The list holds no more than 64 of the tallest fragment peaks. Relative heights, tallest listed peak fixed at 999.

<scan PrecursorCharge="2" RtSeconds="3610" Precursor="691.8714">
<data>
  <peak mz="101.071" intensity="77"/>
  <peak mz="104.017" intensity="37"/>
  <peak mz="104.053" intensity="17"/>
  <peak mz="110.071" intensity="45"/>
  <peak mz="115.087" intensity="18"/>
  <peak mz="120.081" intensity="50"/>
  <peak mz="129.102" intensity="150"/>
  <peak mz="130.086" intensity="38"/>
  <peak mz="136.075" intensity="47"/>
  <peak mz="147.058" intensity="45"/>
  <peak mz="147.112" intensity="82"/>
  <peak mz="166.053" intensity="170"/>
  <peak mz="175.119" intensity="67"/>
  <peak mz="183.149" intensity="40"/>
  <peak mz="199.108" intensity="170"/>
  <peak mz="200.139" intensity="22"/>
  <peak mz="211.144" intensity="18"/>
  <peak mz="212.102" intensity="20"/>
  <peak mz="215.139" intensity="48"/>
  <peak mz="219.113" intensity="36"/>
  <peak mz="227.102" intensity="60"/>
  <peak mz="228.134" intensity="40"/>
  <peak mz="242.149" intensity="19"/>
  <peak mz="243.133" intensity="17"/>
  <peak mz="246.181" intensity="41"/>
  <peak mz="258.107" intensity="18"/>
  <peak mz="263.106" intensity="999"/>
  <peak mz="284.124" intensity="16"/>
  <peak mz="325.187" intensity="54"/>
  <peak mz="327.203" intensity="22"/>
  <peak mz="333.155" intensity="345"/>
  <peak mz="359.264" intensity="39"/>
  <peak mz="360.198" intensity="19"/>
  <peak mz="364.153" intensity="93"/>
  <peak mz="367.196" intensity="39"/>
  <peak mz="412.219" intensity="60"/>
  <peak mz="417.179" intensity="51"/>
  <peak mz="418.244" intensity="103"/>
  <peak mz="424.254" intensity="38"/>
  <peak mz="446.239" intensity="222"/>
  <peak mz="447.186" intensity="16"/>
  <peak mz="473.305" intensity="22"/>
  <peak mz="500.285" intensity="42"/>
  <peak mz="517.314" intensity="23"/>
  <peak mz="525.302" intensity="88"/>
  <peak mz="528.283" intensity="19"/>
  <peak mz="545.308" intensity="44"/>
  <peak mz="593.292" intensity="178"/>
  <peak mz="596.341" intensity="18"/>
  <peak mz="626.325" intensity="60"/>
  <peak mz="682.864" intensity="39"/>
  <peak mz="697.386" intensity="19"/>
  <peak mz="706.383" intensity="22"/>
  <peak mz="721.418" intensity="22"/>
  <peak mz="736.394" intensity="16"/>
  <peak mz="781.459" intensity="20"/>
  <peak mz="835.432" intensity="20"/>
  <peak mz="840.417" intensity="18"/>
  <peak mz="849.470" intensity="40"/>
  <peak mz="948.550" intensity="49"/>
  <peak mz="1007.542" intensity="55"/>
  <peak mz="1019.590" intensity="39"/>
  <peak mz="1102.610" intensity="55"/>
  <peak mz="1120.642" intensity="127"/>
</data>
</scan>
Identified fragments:
101.071 → imm(Q)
104.053 → imm(M)
166.053 → y1
183.149 → a2
199.108 → y2-CH4SO
200.139 → internal-VQ-CO
211.144 → b2
227.102 → internal-PE
228.134 → internal-VQ
263.106 → y2
284.124 → internal-PEG
325.187 → internal-PVQ
327.203 → internal-VQV
364.153 → y3
412.219 → internal-PEGK
417.179 → y4-H2O
424.254 → internal-PVQV
525.302 → b5
596.341 → internal-PVQVAT
626.325 → y12-H2O(2+)
682.864 → prec-H2O(2+)
697.386 → y7-CH4SO
721.418 → b7
948.550 → b9
1019.590 → b10
1120.642 → b11
Peptide candidates: {"LPEGKPVQVATPM(ox)": "very strong, 98%"}
PTMs: oxidation on M13
Molecular formula: C61H103N15O19S
Calculated monoisotopic mass: 1381.7275 Da
Share of listed intensity explained: 53%
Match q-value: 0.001
Source protein: Rab11 family-interacting protein 5 (Rab11fip5, Q8R361)
Position in protein: 424-436
Species: Mus musculus
Neutral mass: 1381.728 Da
Termini: one end was not made by the enzyme
Stretches of unproven order: L1-P2, E3-K5, P6-V7, Q8-V9

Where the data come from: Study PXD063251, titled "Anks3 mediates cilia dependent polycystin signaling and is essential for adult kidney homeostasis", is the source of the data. Species: Mus musculus. Sample conditions: strain: Pkd1 flox/flox; Pax8rtTA; TetOCre; material: primary kidney cell culture; extract: anti-Anks3 immunoprecipitate, 75 kDa gel band. The digesting enzyme was trypsin. Mass spectrometer used: Q Exactive Plus.